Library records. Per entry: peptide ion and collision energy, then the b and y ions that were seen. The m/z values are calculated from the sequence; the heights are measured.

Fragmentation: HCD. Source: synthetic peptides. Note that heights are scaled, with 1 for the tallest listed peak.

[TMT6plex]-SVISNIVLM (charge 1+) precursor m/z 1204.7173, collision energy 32
317.2022 : 0.120 b1 | 416.2707 : 0.260 b2 | 616.3867 : 0.270 b4 | 676.3698 : 0.050 y6 | 730.4297 : 0.950 b5 | 843.5137 : 1.000 b6 | 942.5822 : 0.860 b7 | 1055.6663 : 0.330 b8

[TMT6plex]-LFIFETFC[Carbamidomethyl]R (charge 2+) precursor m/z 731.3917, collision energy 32
175.1190 : 0.460 y1 | 335.1496 : 0.080 y2 | 343.2543 : 1.000 b1 | 482.2180 : 0.060 y3 | 490.3227 : 0.630 b2 | 583.2657 : 0.600 y4 | 603.4067 : 0.540 b3 | 712.3083 : 0.160 y5 | 750.4752 : 0.300 b4 | 859.3767 : 0.450 y6
879.5178 : 0.560 b5 | 972.4608 : 0.370 y7 | 980.5654 : 0.320 b6 | 1119.5292 : 0.840 y8 | 1127.6338 : 0.140 b7 | 1287.6646 : 0.110 b8

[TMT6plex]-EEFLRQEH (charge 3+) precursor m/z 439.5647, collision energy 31
156.0768 : 0.540 y1 | 341.6852 : 0.030 y5(2+) | 359.2128 : 0.080 b1 | 415.2194 : 0.060 y6(2+) | 452.7581 : 0.240 b5(2+) | 479.7407 : 0.030 y7(2+) | 488.2554 : 0.380 b2 | 516.7874 : 0.170 b6(2+) | 569.2791 : 0.090 y4 | 581.3087 : 1.000 b7(2+)
635.3238 : 0.310 b3 | 682.3631 : 0.050 y5 | 748.4079 : 0.080 b4 | 829.4315 : 0.050 y6 | 958.4741 : 0.040 y7

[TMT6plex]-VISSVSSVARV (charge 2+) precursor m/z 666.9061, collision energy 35
274.1874 : 0.040 y2 | 329.2386 : 1.000 b1 | 345.2245 : 0.060 y3 | 442.3227 : 0.360 b2 | 444.2929 : 0.030 y4 | 529.3547 : 0.150 b3 | 531.3250 : 0.040 y5 | 608.3666 : 0.420 b10(2+) | 616.3867 : 0.220 b4 | 618.3569 : 0.120 y6
715.4551 : 0.140 b5 | 717.4254 : 0.060 y7 | 802.4872 : 0.110 b6 | 804.4574 : 0.100 y8 | 889.5192 : 0.150 b7 | 891.4894 : 0.310 y9 | 988.5876 : 0.050 b8 | 1004.5735 : 0.520 y10 | 1059.6248 : 0.070 b9

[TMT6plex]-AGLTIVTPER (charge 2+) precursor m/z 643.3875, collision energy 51
175.1190 : 0.820 y1 | 301.2073 : 0.300 b1 | 304.1616 : 0.040 y2 | 358.2288 : 0.520 b2 | 401.2143 : 0.210 y3 | 471.3128 : 0.670 b3 | 502.2620 : 0.040 y4 | 572.3605 : 1.000 b4 | 601.3304 : 0.040 y5 | 685.4446 : 0.210 b5
714.4145 : 0.020 y6 | 784.5130 : 0.040 b6 | 815.4622 : 0.010 y7 | 985.5677 : 0.020 y9

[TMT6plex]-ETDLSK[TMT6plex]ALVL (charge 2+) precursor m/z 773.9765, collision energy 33
231.1703 : 0.010 y2 | 359.2128 : 0.110 b1 | 460.2605 : 0.040 b2 | 566.8344 : 0.120 b6(2+) | 575.2874 : 0.260 b3 | 602.3529 : 0.300 b7(2+) | 658.8950 : 0.810 b8(2+) | 688.3715 : 0.050 b4 | 708.4291 : 1.000 b9(2+) | 772.5494 : 0.020 y5
775.4035 : 0.020 b5 | 859.5814 : 0.050 y6 | 972.6655 : 0.130 y7 | 1087.6924 : 0.030 y8 | 1188.7401 : 0.050 y9

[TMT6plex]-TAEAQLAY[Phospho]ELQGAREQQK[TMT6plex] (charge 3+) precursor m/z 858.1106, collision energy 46
331.2179 : 0.710 b1 | 376.2757 : 0.560 y1 | 402.2550 : 0.490 b2 | 504.3343 : 0.200 y2 | 523.3012 : 0.050 y7(2+) | 531.2976 : 1.000 b3 | 587.3305 : 0.120 y8(2+) | 602.3347 : 0.600 b4 | 632.3929 : 0.110 y3 | 643.8726 : 0.050 y9(2+)
730.3933 : 0.830 b5 | 761.4355 : 0.100 y4 | 843.4774 : 0.220 b6 | 914.5145 : 0.170 b7 | 1045.5952 : 0.050 y7 | 1173.6538 : 0.030 y8

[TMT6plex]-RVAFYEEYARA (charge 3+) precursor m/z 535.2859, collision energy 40
193.6393 : 0.170 b1(2+) | 246.1561 : 0.110 y2 | 278.6920 : 0.110 b3(2+) | 317.1932 : 0.110 y3 | 352.2263 : 0.110 b4(2+) | 433.7579 : 0.150 b5(2+) | 480.2565 : 0.350 y4 | 498.2792 : 0.420 b6(2+) | 556.3768 : 0.070 b3 | 562.8005 : 1.000 b7(2+)
609.2991 : 0.380 y5 | 644.3322 : 0.270 b8(2+) | 679.8508 : 0.090 b9(2+) | 703.4453 : 0.070 b4 | 738.3417 : 0.450 y6 | 901.4050 : 0.220 y7 | 1048.4734 : 0.120 y8 | 1119.5105 : 0.060 y9 | 1124.5938 : 0.070 b7